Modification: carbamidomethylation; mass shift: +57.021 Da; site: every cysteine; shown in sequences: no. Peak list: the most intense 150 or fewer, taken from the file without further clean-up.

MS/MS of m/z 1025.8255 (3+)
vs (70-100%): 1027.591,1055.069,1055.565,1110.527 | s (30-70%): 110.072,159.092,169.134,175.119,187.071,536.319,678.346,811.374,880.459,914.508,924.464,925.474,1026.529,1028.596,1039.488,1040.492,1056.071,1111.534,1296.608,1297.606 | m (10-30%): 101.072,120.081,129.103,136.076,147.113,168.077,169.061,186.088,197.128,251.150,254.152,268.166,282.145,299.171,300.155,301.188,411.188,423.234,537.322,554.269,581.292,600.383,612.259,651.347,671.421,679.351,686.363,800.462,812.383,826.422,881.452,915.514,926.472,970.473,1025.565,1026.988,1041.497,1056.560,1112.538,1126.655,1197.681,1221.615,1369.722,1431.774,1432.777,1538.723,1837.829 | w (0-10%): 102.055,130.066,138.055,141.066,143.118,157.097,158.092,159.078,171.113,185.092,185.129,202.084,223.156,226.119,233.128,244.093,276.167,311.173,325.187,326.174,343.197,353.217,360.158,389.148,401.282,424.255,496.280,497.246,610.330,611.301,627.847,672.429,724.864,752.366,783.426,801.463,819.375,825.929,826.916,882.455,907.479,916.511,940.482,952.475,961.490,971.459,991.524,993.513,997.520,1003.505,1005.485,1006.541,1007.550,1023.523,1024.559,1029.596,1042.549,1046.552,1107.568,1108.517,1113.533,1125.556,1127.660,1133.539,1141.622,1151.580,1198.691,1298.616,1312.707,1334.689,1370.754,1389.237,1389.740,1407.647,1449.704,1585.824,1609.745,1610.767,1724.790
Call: QGIENSPYVHLLDANQWADICDIFTR
P(correct): 99%
PTMs: only the fixed ones; Monoisotopic mass: 3074.4556 Da; Mass error: -0.3 ppm; Backbone bonds with an ion: 15 of 25; Protein's organism: Homo sapiens; Neutral mass: 3074.455 Da
Annotation: [(1110.527, "y9"), (1039.488, "y8"), (924.464, "y7"), (1111.534, "y9 iso1"), (1296.608, "y10"), (536.319, "y4"), (811.374, "y6"), (1040.492, "y8 iso1"), (159.092, "Imm-W"), (110.072, "Imm-H"), (187.071, "internal DA"), (925.474, "y7 iso1"), (1297.606, "y10 iso1"), (175.119, "y1"), (612.259, "b6-NH3"), (120.081, "Imm-F"), (299.171, "b3"), (186.088, "b2"), (282.145, "b3-NH3"), (812.383, "y6 iso1"), (970.473, "b9-H2O"), (101.072, "a1"), (1112.538, "y9 iso2"), (554.269, "b10-H2O 2+"), (1041.497, "y8 iso2"), (423.234, "y3"), (651.347, "y5"), (251.150, "internal HL"), (926.472, "y7 iso2"), (300.155, "internal GIE"), (537.322, "y4 iso1"), (411.188, "b4-NH3"), (136.076, "Imm-Y"), (169.061, "b2-NH3"), (1538.723, "y12"), (168.077, "b2-H2O"), (244.093, "internal EN"), (724.864, "b13-H2O 2+"), (1108.517, "b10-NH3"), (102.055, "Imm-E"), (1724.790, "y14"), (159.078, "internal DA-CO"), (1298.616, "y10 iso2"), (185.092, "internal SP"), (143.118, "internal GI-CO"), (326.174, "y5 2+"), (1449.704, "b13-NH3"), (971.459, "b9-NH3"), (1609.745, "y13"), (158.092, "a2"), (223.156, "internal HL-CO"), (171.113, "internal GI"), (1334.689, "b12-NH3"), (611.301, "b11-NH3 2+"), (1113.533, "y9 iso3"), (276.167, "y2"), (202.084, "internal NS"), (157.097, "internal SP-CO"), (389.148, "internal DIC"), (1407.647, "y11-NH3")]

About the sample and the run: Species of origin: Homo sapiens. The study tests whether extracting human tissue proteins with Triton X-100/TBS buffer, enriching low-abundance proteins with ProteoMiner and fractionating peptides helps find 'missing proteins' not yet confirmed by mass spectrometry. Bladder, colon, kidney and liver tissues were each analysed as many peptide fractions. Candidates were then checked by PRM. Conditions of this sample: material: kidney tissue; method: LC-MS/MS, Q Exactive HF. The protease here was trypsin. Ions fragmented via HCD.